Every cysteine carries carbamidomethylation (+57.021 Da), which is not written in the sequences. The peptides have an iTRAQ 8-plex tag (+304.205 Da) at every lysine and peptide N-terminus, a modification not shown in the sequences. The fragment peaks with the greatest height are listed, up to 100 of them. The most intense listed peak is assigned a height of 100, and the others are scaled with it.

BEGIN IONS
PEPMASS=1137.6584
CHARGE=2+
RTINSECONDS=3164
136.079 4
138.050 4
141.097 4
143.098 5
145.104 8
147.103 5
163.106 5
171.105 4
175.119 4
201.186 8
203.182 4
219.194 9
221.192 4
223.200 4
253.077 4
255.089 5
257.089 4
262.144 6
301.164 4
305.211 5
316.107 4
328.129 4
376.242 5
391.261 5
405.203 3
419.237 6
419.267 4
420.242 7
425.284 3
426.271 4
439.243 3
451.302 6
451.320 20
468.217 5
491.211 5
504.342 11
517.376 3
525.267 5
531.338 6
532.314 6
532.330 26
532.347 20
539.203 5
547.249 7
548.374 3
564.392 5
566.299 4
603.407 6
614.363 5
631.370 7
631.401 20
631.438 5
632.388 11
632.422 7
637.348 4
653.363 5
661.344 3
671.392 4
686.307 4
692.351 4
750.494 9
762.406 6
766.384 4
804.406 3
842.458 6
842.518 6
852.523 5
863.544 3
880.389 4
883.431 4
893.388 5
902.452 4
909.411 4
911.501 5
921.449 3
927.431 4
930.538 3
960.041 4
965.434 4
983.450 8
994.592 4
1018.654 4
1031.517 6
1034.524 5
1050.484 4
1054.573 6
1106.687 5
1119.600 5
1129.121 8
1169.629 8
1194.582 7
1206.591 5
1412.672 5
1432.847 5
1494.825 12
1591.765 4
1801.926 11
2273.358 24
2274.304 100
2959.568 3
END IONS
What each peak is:
391.261: a1
419.267: b1
451.320: y1
504.342: a2
532.347: b2
564.392: y2
603.407: a3
631.401: b3
750.494: y3
842.518: b5
1054.573: b7
1129.121: p-NH3 2+
1169.629: b8
2274.304: p
Plausible peptides:
- NLVPNPDDLELWLK, very strong
Modified residues: only the fixed ones | Chemical formula: C91[13C]14H168N24[15N]2O29 | Calculated mass: 2273.2881 Da | Mass error: +6.2 ppm | Explained intensity: 33% | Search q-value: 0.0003 | Measured neutral mass: 2273.302 Da | Residues the ladder does not order: P4-N5, P6-D7, L9-L11

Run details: The biological material was derived from Arachis hypogaea. Recorded for this sample: run type: fraction series; material: shell; extract: high-pH reversed-phase peptide fraction; itraq channels: mixed treatment conditions. The protease used was trypsin. Data acquired on TripleTOF 5600.